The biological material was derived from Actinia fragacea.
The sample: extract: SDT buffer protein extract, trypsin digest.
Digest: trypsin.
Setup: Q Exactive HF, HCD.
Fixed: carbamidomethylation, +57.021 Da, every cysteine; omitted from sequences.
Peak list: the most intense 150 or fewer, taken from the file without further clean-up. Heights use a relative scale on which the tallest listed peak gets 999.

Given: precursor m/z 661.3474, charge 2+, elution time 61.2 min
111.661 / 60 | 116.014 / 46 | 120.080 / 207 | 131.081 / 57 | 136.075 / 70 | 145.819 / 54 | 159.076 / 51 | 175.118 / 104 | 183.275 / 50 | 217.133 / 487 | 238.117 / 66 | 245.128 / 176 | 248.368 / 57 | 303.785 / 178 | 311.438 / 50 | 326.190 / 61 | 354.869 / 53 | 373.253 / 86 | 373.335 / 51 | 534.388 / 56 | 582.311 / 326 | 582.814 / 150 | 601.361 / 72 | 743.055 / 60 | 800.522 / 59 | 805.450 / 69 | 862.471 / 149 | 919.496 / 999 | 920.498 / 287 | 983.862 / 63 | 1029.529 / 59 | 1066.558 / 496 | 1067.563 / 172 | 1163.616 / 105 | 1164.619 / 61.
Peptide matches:
1) ASPFGGGFIN[Deamidated]VVR (0.98)
PTMs: deamidation on N10; Chemical formula: C61H92N16O17; Theoretical neutral mass: 1320.6826 Da; Mass error: -1.8 ppm; Cleavages seen: 8 of 12; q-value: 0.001; Protein: RNA-binding protein 25-like isoform X1 (LOC116309075, A0A6P8J6Q8); Stretches of unproven order: A1-S2, G7-F8, I9-N10
Identified fragments: 175.118 y1 | 373.253 y3 | 601.361 y5 | 805.450 y7 | 862.471 y8 | 919.496 y9 | 1066.558 y10 | 1163.616 y11 | 582.311 y11^2 | 159.076 b2 | 238.117 b3-H2O | 131.081 a2 | 217.133 internal PF-CO | 245.128 internal PF | 120.080 Imm-F | 582.814 y11^2+i | 920.498 y9+i | 1067.563 y10+i | 1164.619 y11+i